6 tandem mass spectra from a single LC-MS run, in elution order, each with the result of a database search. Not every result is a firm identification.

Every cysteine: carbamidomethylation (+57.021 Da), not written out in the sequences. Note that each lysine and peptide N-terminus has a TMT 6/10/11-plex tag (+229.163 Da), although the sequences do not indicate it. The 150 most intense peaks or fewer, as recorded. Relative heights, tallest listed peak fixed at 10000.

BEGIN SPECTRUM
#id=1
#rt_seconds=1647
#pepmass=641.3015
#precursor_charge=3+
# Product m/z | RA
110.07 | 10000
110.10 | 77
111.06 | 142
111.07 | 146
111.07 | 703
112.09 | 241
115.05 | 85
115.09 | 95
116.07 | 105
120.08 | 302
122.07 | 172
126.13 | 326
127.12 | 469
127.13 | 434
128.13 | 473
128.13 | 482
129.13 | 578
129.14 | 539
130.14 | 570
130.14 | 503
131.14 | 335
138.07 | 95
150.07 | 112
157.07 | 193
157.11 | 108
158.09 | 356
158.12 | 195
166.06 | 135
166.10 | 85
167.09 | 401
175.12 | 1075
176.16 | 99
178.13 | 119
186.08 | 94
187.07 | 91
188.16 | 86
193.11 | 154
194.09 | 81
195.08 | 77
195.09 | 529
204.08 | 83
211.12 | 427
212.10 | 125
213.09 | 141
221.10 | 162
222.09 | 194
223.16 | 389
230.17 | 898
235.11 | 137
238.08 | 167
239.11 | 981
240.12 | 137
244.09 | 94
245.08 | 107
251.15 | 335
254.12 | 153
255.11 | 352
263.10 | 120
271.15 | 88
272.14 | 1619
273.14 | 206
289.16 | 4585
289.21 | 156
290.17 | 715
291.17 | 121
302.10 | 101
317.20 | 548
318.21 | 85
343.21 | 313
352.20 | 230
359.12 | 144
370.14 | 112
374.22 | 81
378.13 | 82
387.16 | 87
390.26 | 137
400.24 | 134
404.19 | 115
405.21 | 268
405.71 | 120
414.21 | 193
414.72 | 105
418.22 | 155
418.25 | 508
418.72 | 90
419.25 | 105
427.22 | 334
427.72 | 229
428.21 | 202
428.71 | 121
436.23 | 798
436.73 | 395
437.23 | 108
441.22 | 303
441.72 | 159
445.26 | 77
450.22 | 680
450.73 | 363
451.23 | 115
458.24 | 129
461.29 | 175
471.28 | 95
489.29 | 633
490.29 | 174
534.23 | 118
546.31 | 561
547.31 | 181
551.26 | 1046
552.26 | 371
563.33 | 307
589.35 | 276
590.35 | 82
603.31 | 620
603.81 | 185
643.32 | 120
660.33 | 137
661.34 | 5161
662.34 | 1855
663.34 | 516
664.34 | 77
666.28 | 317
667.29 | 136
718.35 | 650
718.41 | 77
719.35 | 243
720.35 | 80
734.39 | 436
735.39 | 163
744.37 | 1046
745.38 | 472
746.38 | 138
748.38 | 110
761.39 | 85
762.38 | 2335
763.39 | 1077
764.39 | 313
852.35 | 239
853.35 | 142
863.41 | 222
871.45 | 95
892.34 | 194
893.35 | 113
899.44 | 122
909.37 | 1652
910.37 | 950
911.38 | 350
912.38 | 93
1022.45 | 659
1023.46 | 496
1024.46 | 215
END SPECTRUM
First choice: not identified

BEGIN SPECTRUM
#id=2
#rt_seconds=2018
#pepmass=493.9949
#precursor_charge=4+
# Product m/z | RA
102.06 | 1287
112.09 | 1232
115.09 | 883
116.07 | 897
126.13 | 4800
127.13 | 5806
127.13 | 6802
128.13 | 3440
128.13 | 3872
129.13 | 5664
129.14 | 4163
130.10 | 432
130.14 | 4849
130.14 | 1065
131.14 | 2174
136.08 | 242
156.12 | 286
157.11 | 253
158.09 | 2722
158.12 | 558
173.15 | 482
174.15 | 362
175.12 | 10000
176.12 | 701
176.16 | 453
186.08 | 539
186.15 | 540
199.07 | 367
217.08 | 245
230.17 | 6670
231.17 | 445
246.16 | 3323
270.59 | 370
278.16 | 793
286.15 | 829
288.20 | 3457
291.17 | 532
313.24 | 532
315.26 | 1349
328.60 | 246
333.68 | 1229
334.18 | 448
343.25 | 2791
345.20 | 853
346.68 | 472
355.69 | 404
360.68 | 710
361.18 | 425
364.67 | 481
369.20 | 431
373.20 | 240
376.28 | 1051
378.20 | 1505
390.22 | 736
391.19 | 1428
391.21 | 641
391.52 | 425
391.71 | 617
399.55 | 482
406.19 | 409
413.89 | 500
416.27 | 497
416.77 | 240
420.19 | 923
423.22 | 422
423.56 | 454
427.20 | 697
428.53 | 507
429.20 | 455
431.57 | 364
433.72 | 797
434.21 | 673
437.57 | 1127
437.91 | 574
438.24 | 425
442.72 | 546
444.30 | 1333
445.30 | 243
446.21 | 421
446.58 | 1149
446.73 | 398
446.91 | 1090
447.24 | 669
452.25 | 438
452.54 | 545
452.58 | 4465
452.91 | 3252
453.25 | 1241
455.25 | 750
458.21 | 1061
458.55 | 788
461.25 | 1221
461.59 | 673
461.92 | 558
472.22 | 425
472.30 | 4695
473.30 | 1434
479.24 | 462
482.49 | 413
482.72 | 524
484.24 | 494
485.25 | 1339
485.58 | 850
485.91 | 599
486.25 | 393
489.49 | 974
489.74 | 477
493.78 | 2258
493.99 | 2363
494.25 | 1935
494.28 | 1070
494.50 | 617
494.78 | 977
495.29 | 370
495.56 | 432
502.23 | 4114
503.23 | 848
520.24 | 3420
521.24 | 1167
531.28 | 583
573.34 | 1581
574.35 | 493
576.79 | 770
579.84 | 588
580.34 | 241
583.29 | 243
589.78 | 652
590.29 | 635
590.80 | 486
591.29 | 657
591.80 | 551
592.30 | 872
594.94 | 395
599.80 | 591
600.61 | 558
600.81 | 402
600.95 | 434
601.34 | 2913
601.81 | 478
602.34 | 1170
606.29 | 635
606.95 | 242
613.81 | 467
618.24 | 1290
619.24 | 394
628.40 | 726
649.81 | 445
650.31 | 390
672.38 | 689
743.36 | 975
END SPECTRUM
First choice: no confident match

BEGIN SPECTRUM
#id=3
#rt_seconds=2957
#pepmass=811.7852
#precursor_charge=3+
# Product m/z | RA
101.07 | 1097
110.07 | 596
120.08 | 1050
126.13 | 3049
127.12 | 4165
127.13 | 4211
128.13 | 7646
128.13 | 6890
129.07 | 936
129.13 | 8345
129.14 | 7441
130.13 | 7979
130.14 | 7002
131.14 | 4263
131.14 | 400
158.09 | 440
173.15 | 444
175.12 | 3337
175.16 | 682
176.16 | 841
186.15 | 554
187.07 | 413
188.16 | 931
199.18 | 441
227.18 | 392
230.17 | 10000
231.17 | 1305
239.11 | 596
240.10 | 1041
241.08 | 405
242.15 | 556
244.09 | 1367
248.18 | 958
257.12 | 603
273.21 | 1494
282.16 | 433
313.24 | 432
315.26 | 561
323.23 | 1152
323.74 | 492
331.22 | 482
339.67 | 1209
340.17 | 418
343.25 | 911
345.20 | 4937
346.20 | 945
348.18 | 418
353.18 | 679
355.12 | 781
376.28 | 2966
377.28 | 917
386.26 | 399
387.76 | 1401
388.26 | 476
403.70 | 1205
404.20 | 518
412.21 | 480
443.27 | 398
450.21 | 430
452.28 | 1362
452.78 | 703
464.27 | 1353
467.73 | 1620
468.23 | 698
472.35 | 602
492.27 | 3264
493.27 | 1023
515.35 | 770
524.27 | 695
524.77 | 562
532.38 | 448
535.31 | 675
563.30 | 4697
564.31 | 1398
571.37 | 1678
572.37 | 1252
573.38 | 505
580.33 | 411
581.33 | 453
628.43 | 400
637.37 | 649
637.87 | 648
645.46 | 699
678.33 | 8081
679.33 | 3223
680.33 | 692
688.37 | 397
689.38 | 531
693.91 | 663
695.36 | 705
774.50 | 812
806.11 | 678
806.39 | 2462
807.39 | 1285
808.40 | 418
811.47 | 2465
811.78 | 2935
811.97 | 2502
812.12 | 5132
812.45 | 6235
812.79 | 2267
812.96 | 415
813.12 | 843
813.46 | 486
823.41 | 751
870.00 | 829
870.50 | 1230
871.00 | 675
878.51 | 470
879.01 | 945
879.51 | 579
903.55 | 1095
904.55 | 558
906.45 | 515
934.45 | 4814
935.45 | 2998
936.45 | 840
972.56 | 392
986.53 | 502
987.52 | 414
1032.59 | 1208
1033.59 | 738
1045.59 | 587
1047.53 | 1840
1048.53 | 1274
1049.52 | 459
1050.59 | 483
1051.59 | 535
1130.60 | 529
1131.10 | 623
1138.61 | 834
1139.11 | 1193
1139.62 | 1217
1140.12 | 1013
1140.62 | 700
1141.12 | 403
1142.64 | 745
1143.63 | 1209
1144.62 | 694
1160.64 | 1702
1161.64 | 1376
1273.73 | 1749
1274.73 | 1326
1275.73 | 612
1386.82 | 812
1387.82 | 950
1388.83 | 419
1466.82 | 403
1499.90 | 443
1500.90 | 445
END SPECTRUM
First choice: DFADQQLLIQEEEIKR [0.99]
Peak identities: 101.07 imm(Q) | 120.08 imm(F) | 126.13 reporter ion | 127.12 reporter ion | 127.13 reporter ion | 128.13 reporter ion | 128.13 reporter ion | 129.13 reporter ion | 129.14 reporter ion | 130.13 reporter ion | 130.14 reporter ion | 131.14 reporter ion | 131.14 reporter ion | 158.09 y1-NH3 | 175.12 y1 | 187.07 AD internal | 199.18 LL-CO internal | 227.18 LL internal | 230.17 whole tag | 231.17 whole tag M+1 | 242.15 QL internal | 244.09 DQ internal | 257.12 QQ internal | 323.23 y3++ | 323.74 y3++ M+1 | 345.20 b1 | 346.20 b1 M+1 | 387.76 y4++ | 388.26 y4++ M+1 | 443.27 y5-H2O++ | 452.28 y5++ | 452.78 y5++ M+1 | 464.27 a2 | 492.27 b2 | 493.27 b2 M+1 | 515.35 y2-NH3 | 532.38 y2 | 535.31 a3 | 563.30 b3 | 564.31 b3 M+1 | 628.43 y3-NH3 | 637.37 y8++ | 637.87 y8++ M+1 | 645.46 y3 | 678.33 b4 | 679.33 b4 M+1 | 680.33 b4 M+2 | 693.91 y9++ | 774.50 y4 | 806.11 prec-NH3+++ | 806.39 b5 | 807.39 b5 M+1 | 808.40 b5 M+2 | 811.78 prec+++ | 812.12 prec+++ M+1 | 812.45 prec+++ M+2 | 812.79 prec+++ M+3 | 870.00 y12-NH3++ | 870.50 y12-NH3++ M+1 | 871.00 y12-NH3++ M+2 | 878.51 y12++ | 879.01 y12++ M+1 | 879.51 y12++ M+2 | 903.55 y5 | 904.55 y5 M+1 | 906.45 a6 | 934.45 b6 | 935.45 b6 M+1 | 936.45 b6 M+2 | 1032.59 y6 | 1033.59 y6 M+1 | 1047.53 b7 | 1048.53 b7 M+1 | 1142.64 y7-H2O | 1143.63 y7-NH3 | 1144.62 y7-NH3 M+1 | 1273.73 y8 | 1274.73 y8 M+1 | 1275.73 y8 M+2 | 1386.82 y9 | 1387.82 y9 M+1 | 1388.83 y9 M+2 | 1499.90 y10 | 1500.90 y10 M+1

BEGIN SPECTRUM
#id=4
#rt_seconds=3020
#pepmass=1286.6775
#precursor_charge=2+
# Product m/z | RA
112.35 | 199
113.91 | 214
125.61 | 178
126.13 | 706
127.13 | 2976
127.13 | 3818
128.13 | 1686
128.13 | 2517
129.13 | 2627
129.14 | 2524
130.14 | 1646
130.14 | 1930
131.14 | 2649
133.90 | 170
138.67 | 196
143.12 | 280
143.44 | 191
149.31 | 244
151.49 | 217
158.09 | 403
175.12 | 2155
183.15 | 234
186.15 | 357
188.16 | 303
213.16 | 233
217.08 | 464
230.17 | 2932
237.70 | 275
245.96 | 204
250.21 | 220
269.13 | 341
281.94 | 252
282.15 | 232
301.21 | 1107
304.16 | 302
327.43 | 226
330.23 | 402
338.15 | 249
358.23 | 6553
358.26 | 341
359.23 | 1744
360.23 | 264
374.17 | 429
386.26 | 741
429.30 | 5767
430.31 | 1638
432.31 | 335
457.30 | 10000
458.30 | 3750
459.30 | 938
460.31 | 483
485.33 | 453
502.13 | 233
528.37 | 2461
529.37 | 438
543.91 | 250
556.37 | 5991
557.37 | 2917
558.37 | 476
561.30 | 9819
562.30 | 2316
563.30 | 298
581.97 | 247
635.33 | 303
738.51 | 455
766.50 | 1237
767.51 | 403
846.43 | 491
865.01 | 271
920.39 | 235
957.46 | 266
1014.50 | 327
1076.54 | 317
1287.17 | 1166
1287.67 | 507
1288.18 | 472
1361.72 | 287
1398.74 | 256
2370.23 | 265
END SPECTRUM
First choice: unidentified

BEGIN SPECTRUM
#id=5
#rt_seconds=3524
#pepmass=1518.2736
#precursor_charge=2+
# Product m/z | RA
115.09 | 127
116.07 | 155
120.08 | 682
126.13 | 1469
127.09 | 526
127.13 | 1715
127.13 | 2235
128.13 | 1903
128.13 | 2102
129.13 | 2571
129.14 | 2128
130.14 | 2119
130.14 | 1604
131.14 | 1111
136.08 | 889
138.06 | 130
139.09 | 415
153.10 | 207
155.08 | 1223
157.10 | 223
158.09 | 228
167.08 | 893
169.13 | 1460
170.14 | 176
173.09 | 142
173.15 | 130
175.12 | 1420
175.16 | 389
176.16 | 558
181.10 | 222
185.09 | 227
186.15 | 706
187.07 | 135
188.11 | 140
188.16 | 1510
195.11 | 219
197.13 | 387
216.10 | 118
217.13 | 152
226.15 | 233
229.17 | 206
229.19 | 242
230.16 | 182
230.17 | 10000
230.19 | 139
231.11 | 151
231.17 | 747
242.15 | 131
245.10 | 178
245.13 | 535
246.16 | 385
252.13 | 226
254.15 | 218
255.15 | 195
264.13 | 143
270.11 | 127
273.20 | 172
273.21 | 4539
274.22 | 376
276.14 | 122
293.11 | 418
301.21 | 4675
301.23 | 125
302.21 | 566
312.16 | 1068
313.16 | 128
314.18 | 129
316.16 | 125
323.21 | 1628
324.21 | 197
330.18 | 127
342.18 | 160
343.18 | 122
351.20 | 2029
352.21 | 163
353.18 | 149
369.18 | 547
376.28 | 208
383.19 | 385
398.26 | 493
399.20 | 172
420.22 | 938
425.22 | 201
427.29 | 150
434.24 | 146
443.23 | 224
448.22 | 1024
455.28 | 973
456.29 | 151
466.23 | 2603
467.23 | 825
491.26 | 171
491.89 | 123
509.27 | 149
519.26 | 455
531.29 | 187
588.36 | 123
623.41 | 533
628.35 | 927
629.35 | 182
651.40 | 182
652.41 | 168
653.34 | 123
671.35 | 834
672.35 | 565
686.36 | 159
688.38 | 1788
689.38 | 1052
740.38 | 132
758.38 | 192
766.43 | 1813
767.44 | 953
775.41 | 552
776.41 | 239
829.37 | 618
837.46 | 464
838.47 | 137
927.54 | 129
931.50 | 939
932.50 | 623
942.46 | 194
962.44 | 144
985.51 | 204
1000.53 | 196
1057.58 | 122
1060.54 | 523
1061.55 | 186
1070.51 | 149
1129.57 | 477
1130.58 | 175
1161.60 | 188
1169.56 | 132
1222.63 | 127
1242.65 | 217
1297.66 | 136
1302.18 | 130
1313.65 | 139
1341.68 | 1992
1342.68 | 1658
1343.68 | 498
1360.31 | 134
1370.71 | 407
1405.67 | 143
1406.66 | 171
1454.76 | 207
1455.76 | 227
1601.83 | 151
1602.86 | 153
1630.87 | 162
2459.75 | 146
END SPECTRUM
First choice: APGPVDAYEIQFIPM[Oxidation]TEGVSPPFTAR [0.99]
Peak identities: 120.08 imm(F) | 126.13 reporter ion | 127.13 reporter ion | 127.13 reporter ion | 128.13 reporter ion | 128.13 reporter ion | 129.13 reporter ion | 129.14 reporter ion | 130.14 reporter ion | 130.14 reporter ion | 131.14 reporter ion | 136.08 imm(Y) | 158.09 y1-NH3 | 175.12 y1 | 230.17 whole tag | 231.17 whole tag M+1 | 246.16 y2 | 252.13 PGP internal | 254.15 GPV internal | 273.21 a1 | 274.22 a1 M+1 | 301.21 b1 | 302.21 b1 M+1 | 312.16 PVD internal | 313.16 PVD internal M+1 | 330.18 y3-NH3 | 342.18 PPF internal | 351.20 PGPV internal | 352.21 PGPV internal M+1 | 369.18 GPVD internal | 383.19 PVDA internal | 398.26 b2 | 427.29 a3 | 443.23 PPFT internal | 455.28 b3 | 456.29 b3 M+1 | 466.23 PGPVD internal | 467.23 PGPVD internal M+1 | 623.41 a5 | 651.40 b5 | 671.35 y6-NH3 | 688.38 y6 | 689.38 y6 M+1 | 758.38 y7-NH3 | 766.43 b6 | 767.44 b6 M+1 | 775.41 y7 | 776.41 y7 M+1 | 837.46 b7 | 838.47 b7 M+1 | 931.50 y9 | 932.50 y9 M+1 | 1000.53 b8 | 1060.54 y10 | 1061.55 y10 M+1 | 1129.57 b9 | 1130.58 b9 M+1 | 1161.60 y11 | 1242.65 b10 | 1341.68 y13-CH4SO | 1342.68 y13-CH4SO M+1 | 1343.68 y13-CH4SO M+2 | 1370.71 b11 | 1405.67 y13 | 1454.76 y14-CH4SO | 1455.76 y14-CH4SO M+1 | 1601.83 y15-CH4SO | 1630.87 b13

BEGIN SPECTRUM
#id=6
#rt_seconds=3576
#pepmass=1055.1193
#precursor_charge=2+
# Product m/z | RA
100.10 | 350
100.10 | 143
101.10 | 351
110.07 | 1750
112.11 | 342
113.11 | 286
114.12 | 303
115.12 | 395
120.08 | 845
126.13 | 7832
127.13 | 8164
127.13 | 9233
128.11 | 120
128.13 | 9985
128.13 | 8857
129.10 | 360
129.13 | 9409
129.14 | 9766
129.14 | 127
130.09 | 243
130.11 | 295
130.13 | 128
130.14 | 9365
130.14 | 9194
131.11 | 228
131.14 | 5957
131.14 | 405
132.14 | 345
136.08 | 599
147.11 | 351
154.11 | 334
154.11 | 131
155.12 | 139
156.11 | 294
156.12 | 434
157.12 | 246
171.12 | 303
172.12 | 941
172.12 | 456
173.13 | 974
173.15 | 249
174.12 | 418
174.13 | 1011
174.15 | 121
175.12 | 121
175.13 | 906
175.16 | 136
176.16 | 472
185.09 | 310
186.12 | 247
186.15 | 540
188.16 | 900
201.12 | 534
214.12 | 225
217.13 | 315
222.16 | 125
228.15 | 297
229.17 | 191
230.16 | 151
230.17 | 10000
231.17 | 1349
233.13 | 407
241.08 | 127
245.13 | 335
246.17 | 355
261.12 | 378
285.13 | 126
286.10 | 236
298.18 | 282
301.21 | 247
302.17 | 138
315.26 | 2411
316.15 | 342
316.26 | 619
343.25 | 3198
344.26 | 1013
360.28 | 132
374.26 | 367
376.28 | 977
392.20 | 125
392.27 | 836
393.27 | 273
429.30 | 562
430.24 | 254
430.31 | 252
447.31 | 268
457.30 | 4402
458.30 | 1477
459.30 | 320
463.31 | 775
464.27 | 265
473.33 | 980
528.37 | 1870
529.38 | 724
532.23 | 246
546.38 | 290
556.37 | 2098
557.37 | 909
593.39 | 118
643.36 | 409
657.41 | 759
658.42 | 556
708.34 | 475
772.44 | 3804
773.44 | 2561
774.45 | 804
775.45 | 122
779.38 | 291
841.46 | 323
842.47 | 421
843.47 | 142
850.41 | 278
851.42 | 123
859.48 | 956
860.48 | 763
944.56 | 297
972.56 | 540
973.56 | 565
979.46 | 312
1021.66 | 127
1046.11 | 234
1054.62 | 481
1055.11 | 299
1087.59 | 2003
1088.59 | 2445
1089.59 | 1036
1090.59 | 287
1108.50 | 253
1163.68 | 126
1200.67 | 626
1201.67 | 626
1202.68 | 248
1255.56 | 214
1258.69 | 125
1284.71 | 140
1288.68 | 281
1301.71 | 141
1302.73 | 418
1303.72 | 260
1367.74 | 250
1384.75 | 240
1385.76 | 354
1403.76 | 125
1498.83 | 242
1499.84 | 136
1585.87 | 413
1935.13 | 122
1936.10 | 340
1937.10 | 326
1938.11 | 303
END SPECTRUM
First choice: unassigned

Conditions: Derived from Mus musculus. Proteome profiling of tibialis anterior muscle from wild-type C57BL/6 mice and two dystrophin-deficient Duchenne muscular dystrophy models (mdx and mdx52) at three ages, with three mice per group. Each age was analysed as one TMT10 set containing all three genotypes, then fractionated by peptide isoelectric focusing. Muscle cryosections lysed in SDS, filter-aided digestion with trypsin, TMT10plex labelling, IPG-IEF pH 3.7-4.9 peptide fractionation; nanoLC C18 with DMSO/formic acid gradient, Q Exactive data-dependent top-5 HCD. Sample conditions: strain: C57BL/6 background; material: tibialis anterior muscle; health: mixed: healthy and Duchenne muscular dystrophy models; time: 16 weeks of age; multiplexed genotypes: wild type, mdx, mdx52 (3 mice each); fraction: IEF fraction 26. Digestion was done with trypsin. Fragmentation: HCD; instrument: Q Exactive.